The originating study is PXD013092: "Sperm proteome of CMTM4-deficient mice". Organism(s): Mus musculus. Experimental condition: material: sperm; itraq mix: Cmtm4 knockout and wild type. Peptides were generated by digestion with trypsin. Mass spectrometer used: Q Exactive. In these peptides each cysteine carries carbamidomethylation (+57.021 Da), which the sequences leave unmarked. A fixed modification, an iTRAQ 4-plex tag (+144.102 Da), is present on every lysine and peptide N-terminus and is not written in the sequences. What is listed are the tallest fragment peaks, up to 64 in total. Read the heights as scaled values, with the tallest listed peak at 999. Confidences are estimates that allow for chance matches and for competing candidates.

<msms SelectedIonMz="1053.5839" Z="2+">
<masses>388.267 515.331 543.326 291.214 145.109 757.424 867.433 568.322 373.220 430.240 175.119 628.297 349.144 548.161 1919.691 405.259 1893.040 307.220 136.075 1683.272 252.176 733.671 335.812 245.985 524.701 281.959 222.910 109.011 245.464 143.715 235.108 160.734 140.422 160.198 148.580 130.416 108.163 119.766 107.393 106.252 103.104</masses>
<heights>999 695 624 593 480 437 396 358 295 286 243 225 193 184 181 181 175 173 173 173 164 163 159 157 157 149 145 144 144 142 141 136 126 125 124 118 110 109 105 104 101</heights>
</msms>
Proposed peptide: LDGLVDTPTGYIESLPK
Conf.: highly likely
Alternative assignments: none found
Modifications: only the fixed ones | Precursor error: +1.6 ppm | Matched intensity: 46% | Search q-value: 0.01 | Protein: Nucleosome assembly protein 1-like 1 (Nap1l1, P28656) | Species: Mus musculus | Observed mass: 2105.153 Da
Interpreted peaks: {"388.267": "y2", "515.331": "a4", "543.326": "b4", "291.214": "y1", "145.109": "whole tag", "757.424": "b6", "373.220": "b2", "430.240": "b3", "136.075": "Y immonium"}